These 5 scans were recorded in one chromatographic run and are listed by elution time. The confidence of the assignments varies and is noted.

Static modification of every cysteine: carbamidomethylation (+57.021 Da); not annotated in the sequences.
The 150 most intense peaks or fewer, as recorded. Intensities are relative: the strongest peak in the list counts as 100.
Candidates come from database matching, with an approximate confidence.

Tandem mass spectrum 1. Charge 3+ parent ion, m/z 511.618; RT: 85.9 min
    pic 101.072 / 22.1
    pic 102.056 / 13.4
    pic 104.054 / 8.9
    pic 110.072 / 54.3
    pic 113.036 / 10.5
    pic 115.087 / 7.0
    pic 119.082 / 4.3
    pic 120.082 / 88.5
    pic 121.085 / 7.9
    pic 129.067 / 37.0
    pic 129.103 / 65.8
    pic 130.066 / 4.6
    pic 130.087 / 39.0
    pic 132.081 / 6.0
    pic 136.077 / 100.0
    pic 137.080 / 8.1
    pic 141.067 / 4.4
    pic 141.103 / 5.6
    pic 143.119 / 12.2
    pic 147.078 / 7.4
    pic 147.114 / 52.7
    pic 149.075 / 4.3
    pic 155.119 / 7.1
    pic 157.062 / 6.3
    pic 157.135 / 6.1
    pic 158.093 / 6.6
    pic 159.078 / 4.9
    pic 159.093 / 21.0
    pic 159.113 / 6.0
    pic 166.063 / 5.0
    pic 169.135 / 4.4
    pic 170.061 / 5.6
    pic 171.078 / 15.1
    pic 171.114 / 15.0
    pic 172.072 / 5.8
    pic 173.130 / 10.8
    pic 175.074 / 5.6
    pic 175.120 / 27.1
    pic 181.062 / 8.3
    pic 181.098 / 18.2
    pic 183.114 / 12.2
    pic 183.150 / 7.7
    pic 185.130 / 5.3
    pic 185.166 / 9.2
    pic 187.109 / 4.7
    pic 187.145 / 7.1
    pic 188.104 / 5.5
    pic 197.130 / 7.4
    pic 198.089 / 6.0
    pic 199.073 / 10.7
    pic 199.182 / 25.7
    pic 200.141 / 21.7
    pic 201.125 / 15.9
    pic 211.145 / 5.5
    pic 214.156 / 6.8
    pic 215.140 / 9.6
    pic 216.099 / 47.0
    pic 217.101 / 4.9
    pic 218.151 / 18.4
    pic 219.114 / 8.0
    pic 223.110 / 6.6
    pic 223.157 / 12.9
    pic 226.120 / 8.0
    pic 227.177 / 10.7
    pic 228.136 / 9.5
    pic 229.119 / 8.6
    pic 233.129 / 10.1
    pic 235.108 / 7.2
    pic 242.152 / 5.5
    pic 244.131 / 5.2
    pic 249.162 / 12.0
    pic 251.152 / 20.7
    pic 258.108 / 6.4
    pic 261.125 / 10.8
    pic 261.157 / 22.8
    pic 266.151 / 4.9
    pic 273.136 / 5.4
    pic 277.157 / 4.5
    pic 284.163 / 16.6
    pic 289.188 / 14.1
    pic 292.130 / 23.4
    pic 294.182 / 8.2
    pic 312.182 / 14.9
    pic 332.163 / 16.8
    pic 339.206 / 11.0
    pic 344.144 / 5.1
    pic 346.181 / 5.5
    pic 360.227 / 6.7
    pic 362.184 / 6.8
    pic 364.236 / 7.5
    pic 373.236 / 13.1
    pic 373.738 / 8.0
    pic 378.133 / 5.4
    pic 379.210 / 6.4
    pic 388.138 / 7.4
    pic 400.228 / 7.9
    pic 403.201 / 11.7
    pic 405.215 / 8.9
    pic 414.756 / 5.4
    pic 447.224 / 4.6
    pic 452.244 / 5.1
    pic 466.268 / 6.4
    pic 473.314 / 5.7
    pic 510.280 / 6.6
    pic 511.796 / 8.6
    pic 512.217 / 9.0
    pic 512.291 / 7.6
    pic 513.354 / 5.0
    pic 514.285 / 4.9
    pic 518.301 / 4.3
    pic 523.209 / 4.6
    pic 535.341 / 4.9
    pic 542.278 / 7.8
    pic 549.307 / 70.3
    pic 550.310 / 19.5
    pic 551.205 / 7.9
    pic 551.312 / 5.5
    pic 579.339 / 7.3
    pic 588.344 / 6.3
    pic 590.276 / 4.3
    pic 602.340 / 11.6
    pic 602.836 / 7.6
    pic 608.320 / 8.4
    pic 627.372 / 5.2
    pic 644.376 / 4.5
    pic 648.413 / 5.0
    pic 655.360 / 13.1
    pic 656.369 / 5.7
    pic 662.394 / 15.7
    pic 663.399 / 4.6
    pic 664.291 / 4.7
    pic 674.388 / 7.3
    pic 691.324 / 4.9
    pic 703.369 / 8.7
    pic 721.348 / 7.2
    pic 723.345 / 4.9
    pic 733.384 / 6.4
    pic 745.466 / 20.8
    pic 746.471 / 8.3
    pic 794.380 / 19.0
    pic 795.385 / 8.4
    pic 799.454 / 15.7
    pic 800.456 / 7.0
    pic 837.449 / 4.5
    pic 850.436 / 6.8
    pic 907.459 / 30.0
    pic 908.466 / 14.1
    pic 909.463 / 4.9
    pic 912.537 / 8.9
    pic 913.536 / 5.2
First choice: TNIYQIHIPYAAK picked at isotope +1 (almost certain, 99%)
Explained intensity: 40%
Peaks accounted for: 136.077 -> imm(Y), 549.307 -> y5, 129.103 -> y1-H2O, 110.072 -> imm(H), 147.114 -> y1, 216.099 -> b2, 130.087 -> y1-NH3, 101.072 -> imm(Q), 200.141 -> y2-H2O, 550.310 -> y5 iso1, 218.151 -> y2, 332.163 -> internal PYA, 201.125 -> y2-NH3, 662.394 -> y6, 799.454 -> y7, 289.188 -> y3, 403.201 -> internal PYAA, 602.340 -> y10++, 199.073 -> b2-NH3, 405.215 -> internal IYQ, 912.537 -> y8, 137.080 -> imm(Y) iso1, 400.228 -> y7++, 542.278 -> internal YQIH, 602.836 -> y10++ iso1, 364.236 -> internal IHI, 800.456 -> y7 iso1, 379.210 -> internal QIH, 733.384 -> b6, 198.089 -> b2-H2O, 188.104 -> a2, 551.312 -> y5 iso2, 913.536 -> y8 iso1, 217.101 -> b2 iso1, 663.399 -> y6 iso1, 518.301 -> internal IYQI

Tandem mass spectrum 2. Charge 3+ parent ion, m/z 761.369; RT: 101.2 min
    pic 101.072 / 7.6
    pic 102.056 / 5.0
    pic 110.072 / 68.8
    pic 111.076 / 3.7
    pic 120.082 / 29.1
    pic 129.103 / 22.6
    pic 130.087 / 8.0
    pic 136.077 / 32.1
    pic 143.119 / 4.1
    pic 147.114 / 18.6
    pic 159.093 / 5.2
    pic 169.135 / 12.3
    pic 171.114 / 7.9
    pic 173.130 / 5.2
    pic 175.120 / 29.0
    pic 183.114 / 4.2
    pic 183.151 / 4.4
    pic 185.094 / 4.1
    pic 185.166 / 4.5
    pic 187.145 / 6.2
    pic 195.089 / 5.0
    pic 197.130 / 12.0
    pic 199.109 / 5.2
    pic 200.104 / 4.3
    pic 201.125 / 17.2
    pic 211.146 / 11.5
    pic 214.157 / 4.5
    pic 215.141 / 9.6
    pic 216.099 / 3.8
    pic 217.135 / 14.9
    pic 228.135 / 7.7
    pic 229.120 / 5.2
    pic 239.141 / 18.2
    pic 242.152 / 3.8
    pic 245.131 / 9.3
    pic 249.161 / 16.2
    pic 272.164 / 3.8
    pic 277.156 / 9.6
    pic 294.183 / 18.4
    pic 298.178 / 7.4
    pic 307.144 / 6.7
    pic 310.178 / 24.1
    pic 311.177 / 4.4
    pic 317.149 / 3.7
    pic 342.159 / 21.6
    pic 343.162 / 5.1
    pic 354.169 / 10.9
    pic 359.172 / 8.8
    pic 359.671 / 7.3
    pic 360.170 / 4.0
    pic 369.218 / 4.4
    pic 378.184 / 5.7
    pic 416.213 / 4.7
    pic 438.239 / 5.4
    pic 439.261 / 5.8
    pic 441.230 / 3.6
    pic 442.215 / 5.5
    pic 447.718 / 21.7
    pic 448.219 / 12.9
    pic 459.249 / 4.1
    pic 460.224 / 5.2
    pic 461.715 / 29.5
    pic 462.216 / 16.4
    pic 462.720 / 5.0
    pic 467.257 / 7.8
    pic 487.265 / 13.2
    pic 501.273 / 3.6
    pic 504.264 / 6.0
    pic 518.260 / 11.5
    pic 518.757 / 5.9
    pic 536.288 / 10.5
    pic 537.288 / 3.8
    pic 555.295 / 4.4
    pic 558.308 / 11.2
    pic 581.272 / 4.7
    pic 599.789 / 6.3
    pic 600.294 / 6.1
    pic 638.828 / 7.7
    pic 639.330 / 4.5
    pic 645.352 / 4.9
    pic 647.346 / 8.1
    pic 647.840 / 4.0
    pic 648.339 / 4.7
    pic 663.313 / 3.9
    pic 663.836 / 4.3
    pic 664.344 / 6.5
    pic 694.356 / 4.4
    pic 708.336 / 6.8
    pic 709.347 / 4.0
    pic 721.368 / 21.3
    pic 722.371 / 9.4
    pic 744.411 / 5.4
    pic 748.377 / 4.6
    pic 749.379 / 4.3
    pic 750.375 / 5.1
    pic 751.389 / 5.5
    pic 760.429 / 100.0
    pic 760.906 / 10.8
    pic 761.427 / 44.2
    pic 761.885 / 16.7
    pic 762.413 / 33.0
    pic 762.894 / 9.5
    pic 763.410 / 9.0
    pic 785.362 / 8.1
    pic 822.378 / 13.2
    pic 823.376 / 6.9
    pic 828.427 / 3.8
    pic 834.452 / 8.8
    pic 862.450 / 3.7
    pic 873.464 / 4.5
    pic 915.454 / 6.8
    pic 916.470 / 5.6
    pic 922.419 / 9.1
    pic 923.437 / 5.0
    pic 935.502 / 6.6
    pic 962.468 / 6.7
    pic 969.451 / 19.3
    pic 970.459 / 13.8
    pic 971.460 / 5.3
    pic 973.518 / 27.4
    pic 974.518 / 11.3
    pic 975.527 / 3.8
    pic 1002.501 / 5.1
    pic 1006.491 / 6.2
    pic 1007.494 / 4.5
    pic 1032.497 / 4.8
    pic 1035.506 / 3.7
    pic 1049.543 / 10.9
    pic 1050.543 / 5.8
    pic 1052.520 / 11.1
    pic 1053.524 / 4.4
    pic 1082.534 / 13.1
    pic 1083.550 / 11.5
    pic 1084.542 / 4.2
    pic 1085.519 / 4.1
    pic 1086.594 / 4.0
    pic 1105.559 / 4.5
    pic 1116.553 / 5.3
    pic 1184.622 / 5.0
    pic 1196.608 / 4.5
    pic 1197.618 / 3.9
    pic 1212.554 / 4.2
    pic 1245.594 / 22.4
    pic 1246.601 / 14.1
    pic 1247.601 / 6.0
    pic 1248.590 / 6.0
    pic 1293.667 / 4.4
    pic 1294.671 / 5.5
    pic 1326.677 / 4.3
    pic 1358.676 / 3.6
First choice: FGHVTQDHIYLFNGDFVDR picked at isotope +2 (almost certain, 99%)
Explained intensity: 30%
Peaks accounted for: 110.072 -> imm(H), 136.077 -> imm(Y), 461.715 -> b8++, 120.082 -> imm(F), 175.120 -> y1, 1245.594 -> y10, 342.159 -> b3, 969.451 -> y8, 462.216 -> b8++ iso1, 1246.601 -> y10 iso1, 970.459 -> y8 iso1, 822.378 -> y7, 1082.534 -> y9, 518.260 -> b9++, 536.288 -> y4, 922.419 -> b8, 785.362 -> b7, 101.072 -> imm(Q), 823.376 -> y7 iso1, 708.336 -> y6, 599.789 -> b10++, 600.294 -> b10++ iso1, 1247.601 -> y10 iso2, 518.757 -> b9++ iso1, 971.460 -> y8 iso2, 343.162 -> b3 iso1, 462.720 -> b8++ iso2, 748.377 -> y12++, 537.288 -> y4 iso1, 1035.506 -> b9, 111.076 -> imm(H) iso1, 1358.676 -> y11, 441.230 -> b4

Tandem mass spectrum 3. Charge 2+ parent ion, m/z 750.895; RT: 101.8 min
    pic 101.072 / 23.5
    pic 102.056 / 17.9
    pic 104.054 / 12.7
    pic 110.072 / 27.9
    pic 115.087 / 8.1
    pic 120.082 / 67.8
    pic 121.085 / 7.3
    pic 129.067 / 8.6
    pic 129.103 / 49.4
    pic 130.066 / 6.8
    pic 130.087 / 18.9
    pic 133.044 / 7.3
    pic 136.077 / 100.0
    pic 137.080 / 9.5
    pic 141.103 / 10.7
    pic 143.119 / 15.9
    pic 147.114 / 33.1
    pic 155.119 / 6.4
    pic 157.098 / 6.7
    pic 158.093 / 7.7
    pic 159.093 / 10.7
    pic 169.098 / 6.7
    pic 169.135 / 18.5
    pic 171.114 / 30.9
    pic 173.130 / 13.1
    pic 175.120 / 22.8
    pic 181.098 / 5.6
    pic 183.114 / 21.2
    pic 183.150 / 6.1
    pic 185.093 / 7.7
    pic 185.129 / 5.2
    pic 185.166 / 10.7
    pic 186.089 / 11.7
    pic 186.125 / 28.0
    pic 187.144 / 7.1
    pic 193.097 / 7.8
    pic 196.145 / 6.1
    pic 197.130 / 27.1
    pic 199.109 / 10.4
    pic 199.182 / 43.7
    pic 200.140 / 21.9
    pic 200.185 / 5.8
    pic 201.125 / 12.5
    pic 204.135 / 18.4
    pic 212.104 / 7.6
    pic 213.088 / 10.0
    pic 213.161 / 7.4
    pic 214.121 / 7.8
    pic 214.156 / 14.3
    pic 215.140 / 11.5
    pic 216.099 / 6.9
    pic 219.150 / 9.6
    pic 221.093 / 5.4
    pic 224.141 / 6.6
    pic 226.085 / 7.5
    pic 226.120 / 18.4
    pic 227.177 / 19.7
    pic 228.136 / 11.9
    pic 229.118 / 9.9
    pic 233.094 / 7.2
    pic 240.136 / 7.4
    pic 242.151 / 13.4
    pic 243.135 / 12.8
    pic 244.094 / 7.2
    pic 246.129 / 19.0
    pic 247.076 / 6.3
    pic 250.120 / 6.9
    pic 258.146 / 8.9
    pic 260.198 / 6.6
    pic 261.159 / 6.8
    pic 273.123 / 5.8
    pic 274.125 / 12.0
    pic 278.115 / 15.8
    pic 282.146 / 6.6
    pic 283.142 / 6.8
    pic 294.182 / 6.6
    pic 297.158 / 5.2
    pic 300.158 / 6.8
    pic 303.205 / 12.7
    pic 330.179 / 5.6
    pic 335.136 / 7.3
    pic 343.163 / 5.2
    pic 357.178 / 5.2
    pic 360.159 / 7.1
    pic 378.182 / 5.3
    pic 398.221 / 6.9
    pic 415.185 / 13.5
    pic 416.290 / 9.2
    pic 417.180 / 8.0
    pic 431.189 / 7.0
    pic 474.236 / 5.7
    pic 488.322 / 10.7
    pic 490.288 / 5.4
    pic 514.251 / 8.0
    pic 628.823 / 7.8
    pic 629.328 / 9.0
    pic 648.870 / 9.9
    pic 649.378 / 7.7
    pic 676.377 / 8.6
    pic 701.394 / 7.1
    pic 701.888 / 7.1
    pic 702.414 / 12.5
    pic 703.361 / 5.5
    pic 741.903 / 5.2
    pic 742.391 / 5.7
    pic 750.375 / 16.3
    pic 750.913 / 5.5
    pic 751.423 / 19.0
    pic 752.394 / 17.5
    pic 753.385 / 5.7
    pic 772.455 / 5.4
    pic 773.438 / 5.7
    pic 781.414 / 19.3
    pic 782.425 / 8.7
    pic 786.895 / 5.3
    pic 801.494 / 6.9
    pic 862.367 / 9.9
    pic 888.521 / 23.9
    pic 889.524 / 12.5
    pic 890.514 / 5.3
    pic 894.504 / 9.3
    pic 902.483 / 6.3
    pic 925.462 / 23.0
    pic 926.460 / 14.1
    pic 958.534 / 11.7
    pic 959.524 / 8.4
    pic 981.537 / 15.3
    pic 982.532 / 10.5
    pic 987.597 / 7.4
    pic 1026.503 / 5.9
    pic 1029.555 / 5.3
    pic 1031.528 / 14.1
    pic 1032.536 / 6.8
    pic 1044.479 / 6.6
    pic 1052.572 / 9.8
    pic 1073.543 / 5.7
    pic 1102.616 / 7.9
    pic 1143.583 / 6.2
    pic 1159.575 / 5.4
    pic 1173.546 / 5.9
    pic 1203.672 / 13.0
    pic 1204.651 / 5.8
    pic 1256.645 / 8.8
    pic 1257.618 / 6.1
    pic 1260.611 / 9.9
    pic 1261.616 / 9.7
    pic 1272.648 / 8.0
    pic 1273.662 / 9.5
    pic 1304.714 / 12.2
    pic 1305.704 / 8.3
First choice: IGYNASLGSFTLEK picked at isotope +1 (highly likely, 90%)
Explained intensity: 24%
Peaks accounted for: 136.077 -> imm(Y), 120.082 -> imm(F), 129.103 -> y1-H2O, 147.114 -> y1, 171.114 -> b2, 781.414 -> y7, 130.087 -> y1-NH3, 102.056 -> imm(E), 143.119 -> a2, 981.537 -> y9, 1052.572 -> y10, 137.080 -> imm(Y) iso1, 894.504 -> y8, 258.146 -> y2-H2O, 335.136 -> internal GYN, 121.085 -> imm(F) iso1, 273.123 -> internal NAS, 490.288 -> y4

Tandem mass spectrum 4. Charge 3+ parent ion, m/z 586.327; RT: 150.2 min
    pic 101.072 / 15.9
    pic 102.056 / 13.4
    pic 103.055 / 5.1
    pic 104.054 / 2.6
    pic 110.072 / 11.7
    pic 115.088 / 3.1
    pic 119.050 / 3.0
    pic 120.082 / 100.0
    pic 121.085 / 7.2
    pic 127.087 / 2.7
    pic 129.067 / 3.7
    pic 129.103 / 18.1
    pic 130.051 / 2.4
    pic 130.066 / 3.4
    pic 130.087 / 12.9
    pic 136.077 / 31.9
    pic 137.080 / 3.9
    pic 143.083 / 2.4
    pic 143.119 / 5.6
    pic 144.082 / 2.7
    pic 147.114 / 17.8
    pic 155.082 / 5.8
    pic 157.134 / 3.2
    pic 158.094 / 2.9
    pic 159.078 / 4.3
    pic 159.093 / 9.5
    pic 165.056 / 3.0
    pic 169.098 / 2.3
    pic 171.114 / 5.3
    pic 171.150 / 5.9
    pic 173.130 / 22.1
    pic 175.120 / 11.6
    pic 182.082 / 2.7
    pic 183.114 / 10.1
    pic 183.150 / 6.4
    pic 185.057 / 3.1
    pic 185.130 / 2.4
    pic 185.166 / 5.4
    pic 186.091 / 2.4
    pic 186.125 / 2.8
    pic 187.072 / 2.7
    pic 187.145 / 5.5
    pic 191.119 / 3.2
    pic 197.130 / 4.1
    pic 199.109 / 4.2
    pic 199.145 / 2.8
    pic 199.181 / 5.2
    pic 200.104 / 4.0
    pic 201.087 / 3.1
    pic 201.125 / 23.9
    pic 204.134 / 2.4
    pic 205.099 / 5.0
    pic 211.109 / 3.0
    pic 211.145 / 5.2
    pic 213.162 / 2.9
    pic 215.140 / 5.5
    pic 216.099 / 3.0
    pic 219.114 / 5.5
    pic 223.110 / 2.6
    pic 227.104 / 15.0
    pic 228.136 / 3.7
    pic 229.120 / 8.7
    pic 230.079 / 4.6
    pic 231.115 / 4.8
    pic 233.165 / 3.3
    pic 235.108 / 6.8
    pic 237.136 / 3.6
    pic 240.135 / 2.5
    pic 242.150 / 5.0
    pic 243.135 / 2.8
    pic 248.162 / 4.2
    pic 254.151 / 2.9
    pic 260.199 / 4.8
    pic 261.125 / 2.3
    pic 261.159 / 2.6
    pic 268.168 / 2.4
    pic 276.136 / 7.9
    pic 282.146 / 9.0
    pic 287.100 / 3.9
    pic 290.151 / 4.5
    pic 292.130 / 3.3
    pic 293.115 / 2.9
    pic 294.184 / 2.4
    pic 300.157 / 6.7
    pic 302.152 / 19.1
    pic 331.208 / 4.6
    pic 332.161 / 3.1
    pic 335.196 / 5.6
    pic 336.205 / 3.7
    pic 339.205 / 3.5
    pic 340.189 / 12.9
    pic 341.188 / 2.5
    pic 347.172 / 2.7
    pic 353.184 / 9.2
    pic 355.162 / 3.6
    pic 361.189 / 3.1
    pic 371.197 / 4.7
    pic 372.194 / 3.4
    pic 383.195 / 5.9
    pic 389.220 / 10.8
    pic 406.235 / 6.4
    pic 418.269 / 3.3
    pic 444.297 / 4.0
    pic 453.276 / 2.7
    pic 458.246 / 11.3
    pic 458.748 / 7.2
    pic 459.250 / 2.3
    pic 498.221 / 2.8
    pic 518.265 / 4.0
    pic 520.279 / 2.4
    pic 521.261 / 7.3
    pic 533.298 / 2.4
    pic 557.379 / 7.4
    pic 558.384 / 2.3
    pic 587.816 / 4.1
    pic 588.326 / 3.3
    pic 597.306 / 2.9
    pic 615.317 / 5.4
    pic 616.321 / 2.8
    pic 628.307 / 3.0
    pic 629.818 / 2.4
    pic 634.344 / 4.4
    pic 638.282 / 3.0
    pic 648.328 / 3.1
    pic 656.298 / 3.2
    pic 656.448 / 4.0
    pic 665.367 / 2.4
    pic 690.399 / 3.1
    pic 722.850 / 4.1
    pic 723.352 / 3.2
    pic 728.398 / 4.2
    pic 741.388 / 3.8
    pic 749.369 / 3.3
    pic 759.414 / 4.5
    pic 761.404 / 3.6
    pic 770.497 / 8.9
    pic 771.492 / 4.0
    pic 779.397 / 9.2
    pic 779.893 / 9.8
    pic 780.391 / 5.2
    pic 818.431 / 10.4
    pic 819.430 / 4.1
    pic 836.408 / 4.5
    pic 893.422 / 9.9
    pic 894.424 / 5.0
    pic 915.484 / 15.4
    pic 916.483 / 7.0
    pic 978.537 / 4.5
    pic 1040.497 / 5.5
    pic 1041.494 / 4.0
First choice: QFLPELLPGLDDSALK picked at isotope +1 (almost certain, 99%)
Explained intensity: 37%
Peaks accounted for: 120.082 -> imm(F), 201.125 -> y4-NH3++, 129.103 -> y1-H2O, 147.114 -> y1, 101.072 -> a1, 915.484 -> y9, 102.056 -> imm(E), 340.189 -> internal LPE, 130.087 -> y1-NH3, 458.246 -> y9++, 389.220 -> b3, 818.431 -> y8, 276.136 -> b2, 458.748 -> y9++ iso1, 121.085 -> imm(F) iso1, 916.483 -> y9 iso1, 383.195 -> internal PGLD, 615.317 -> b5, 260.199 -> y2, 978.537 -> b9-NH3, 728.398 -> b6, 819.430 -> y8 iso1, 761.404 -> y7, 372.194 -> b3-NH3, 418.269 -> y4, 648.328 -> y6, 597.306 -> b5-H2O, 616.321 -> b5 iso1, 498.221 -> internal PGLDD, 453.276 -> internal LPEL, 533.298 -> y5, 268.168 -> internal LPG, 459.250 -> y9++ iso2

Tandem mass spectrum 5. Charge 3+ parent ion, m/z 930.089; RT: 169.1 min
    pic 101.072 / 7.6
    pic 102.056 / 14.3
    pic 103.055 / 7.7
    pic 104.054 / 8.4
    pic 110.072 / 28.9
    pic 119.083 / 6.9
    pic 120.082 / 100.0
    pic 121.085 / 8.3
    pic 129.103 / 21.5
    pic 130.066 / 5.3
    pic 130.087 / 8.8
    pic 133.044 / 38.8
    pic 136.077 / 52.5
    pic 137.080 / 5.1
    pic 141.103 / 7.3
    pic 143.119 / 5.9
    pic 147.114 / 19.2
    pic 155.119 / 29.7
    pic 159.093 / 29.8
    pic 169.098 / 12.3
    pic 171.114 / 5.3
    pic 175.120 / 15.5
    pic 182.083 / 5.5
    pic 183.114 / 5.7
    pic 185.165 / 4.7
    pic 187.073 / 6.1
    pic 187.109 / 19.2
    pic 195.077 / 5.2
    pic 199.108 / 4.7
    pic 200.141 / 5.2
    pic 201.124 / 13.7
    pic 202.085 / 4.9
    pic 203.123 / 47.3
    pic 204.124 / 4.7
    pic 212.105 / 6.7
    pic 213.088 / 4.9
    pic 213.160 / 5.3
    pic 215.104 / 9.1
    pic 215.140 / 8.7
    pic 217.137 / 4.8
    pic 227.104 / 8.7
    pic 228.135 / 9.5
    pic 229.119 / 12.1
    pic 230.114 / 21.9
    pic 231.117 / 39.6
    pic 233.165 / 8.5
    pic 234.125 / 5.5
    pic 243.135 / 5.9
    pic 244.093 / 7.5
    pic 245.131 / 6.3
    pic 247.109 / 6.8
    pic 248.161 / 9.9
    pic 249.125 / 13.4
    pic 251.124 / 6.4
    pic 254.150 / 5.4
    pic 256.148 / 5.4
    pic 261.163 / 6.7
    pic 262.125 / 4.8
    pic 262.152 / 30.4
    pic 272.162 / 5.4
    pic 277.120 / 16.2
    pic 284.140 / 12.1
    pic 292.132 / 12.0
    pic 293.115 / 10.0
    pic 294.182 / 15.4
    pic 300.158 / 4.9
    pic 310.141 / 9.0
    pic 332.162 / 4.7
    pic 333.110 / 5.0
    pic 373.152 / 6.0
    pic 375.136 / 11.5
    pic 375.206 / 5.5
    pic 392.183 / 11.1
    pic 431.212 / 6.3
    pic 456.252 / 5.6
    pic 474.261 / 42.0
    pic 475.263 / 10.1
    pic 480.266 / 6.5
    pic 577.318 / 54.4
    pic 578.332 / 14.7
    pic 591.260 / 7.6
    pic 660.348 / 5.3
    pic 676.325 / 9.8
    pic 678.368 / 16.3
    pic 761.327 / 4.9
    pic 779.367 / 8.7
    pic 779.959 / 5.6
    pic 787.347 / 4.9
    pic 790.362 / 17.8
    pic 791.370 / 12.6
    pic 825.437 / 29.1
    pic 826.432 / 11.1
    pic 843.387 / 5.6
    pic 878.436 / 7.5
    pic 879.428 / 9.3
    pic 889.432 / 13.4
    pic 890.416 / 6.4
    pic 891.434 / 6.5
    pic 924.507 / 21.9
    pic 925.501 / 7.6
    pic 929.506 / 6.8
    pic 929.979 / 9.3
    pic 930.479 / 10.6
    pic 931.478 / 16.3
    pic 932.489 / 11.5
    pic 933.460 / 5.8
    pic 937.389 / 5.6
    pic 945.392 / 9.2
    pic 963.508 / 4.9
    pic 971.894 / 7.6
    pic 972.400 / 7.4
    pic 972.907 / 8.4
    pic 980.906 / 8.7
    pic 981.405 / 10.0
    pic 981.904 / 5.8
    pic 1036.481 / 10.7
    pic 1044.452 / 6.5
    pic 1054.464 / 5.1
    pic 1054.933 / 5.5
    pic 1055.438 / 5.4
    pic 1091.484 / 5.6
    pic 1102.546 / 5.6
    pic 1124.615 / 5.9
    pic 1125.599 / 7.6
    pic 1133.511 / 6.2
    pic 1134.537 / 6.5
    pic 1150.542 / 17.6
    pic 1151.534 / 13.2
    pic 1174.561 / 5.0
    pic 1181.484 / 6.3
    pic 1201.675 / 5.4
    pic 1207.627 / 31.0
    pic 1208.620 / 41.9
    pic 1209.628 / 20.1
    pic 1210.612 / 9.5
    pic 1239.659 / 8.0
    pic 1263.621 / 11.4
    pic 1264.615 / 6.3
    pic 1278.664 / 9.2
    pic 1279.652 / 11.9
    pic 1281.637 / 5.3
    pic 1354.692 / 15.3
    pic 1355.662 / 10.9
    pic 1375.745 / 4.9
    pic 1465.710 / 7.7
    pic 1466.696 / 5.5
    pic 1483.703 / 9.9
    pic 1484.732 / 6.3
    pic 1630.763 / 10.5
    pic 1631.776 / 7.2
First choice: DVCPSETTMN(deam)EFLLNFVNSDPETK (more likely than not, 75%); alternatively DVCPSETTMNEFLLNFVNSDPETK picked at isotope +1 (less likely, 15%)
The extra dalton could be deamidation or an isotope peak.
Peaks accounted for under the best match: 120.082 -> imm(F), 474.261 -> y4, 133.044 -> imm(C(cam)), 129.103 -> y1-H2O, 187.109 -> a2, 147.114 -> y1, 790.362 -> y7, 1150.542 -> y10, 102.056 -> imm(E), 889.432 -> y8, 791.370 -> y7 iso1, 229.119 -> y4-NH3++, 375.136 -> b3, 1263.621 -> y11, 475.263 -> y4 iso1, 248.161 -> y2, 676.325 -> y6, 215.104 -> b2, 130.087 -> y1-NH3, 104.054 -> imm(M), 121.085 -> imm(F) iso1, 1264.615 -> y11 iso1, 1133.511 -> y10-NH3, 456.252 -> y4-H2O, 375.206 -> internal LNF

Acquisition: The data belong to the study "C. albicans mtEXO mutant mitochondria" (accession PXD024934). The sample derives from Candida albicans. The study examines how loss of the main mitochondrial RNA-degrading complex (mtEXO) changes the mitochondrial proteome of Candida albicans. Proteins from mitochondria isolated from mutant and control strains were compared by LC-MS/MS. Experimental condition: material: isolated mitochondria; extract: FASP trypsin digest. Digestion was done with trypsin. Instrument and fragmentation method: LTQ Orbitrap Elite, HCD.